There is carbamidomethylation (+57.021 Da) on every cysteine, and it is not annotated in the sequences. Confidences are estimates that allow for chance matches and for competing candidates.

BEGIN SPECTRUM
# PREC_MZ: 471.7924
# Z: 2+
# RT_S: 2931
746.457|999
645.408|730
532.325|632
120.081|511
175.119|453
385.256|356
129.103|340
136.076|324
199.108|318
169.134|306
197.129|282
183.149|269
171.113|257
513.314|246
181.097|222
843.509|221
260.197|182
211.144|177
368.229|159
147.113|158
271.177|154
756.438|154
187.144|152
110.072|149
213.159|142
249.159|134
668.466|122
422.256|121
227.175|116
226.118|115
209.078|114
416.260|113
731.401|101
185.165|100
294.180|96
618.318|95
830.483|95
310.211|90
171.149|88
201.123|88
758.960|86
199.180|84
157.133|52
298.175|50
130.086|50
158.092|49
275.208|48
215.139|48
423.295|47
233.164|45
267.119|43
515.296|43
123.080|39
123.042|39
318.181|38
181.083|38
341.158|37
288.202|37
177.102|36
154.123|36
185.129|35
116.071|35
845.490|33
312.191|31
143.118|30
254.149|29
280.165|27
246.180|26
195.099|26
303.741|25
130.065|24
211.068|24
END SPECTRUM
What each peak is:
120.081 immonium F
158.092 y1-NH3
169.134 a2
171.113 PT-CO internal
175.119 y1
181.097 PT-H2O internal
183.149 PL-CO internal
187.144 TL-CO internal
197.129 b2
199.108 PT internal
211.144 PL internal
215.139 TL internal
271.177 y2-NH3
280.165 b3-H2O
288.202 y2
294.180 PTL-H2O internal
298.175 b3
312.191 PTL internal
368.229 y3-NH3
385.256 y3
422.256 y7 2+
515.296 y4-NH3
532.325 y4
645.408 y5
746.457 y6
843.509 y7
Likeliest peptide: VPTLFPLR
How sure: low
Next best: VPTIFPLR - low
The I/L forms fit the peaks equally well.
Measured neutral mass: 941.570 Da

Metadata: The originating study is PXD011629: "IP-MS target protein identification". Conditions of this sample: material: SDS-PAGE gel band of immunoprecipitate; treatment: immunoprecipitation with monoclonal antibody; extract: antibody pull-down, in-gel digest. enzyme=trypsin. Ion dissociation was performed by HCD.